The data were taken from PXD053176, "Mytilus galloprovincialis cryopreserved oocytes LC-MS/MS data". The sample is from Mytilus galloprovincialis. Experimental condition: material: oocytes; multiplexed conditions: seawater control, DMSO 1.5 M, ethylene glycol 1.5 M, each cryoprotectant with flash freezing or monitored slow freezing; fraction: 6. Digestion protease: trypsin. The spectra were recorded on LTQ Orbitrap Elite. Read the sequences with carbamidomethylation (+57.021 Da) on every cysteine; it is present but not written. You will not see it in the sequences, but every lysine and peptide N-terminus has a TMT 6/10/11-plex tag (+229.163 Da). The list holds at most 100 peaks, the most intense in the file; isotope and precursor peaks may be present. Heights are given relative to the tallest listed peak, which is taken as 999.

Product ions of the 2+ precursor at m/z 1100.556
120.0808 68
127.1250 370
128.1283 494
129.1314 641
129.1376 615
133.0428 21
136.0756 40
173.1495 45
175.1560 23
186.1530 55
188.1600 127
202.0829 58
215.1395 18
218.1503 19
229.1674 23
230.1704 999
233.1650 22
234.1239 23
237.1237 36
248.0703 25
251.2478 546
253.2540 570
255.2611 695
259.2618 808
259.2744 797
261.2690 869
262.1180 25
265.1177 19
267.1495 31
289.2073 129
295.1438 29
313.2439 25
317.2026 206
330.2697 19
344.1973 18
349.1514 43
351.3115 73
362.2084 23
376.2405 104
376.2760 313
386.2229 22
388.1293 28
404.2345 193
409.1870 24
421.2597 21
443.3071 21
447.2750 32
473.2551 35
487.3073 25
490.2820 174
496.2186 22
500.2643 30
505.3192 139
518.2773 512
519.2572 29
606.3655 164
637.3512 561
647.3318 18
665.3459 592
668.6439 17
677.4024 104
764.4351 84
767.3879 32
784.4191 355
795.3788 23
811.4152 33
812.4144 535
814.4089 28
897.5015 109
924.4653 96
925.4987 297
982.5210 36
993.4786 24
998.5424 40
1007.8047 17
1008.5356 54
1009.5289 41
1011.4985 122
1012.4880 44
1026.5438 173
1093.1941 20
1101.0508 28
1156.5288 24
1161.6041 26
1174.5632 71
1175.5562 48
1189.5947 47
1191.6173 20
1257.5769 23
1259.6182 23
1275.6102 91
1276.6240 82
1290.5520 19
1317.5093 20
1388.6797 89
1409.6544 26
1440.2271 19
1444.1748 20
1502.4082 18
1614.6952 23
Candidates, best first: {"SSNFFLTYSCSATEK": 0.99}
Mods: only the fixed ones; Molecular formula: C92[13C]8H152N20[15N]2O31S; Theoretical neutral mass: 2199.0924 Da; Share of listed intensity explained: 60%; Backbone bonds with an ion: 14 of 14; Source protein: Uncharacterized protein (MGAL_10B086024, A0A8B6DCX7); Position in protein: 28-42; Neutral mass: 2199.097 Da; Order taken from the database: none
Annotated peaks: 120.08 = imm(F) | 127.13 = reporter | 128.13 = reporter | 129.13 = reporter | 129.14 = reporter | 133.04 = imm(C(cam)) | 136.08 = imm(Y) | 230.17 = cleaved tag | 289.21 = a1+ | 317.20 = b1+ | 344.20 = internal FLT-H2O | 349.15 = internal SNF | 362.21 = internal FLT | 376.24 = a2+ | 376.28 = y1+ | 386.22 = b2-H2O+ | 404.23 = b2+ | 409.19 = internal NFF | 487.31 = y2-H2O+ | 490.28 = a3+ | 496.22 = internal SNFF | 500.26 = b3-H2O+ | 505.32 = y2+ | 518.28 = b3+ | 606.37 = y3+ | 637.35 = a4+ | 647.33 = b4-H2O+ | 665.35 = b4+ | 677.40 = y4+ | 764.44 = y5+ | 784.42 = a5+ | 812.41 = b5+ | 897.50 = a6+ | 924.47 = y6+ | 925.50 = b6+ | 993.48 = y7-H2O+ | 1008.54 = b7-H2O+ | 1011.50 = y7+ | 1026.54 = b7+ | 1174.56 = y8+ | 1259.62 = b9-NH3+ | 1275.61 = y9+ | 1276.62 = y9+ isotope